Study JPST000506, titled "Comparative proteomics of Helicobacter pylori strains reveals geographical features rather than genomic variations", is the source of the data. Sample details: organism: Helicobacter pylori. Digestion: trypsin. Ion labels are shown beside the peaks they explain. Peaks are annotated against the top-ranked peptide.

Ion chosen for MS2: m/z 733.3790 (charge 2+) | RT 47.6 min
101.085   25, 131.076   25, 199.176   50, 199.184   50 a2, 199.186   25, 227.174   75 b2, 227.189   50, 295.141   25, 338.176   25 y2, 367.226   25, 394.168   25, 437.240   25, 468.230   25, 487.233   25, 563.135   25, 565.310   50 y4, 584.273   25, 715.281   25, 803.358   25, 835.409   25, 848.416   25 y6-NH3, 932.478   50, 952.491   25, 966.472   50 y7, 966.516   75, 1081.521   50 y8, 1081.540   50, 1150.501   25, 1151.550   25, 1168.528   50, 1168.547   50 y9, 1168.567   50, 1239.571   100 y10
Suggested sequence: LLASDTNWQVYR
Reliability: 99%
Mods: none; Elemental formula: C66H100N18O20; Calculated monoisotopic mass: 1464.7361 Da; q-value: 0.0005; Measured neutral mass: 1464.743 Da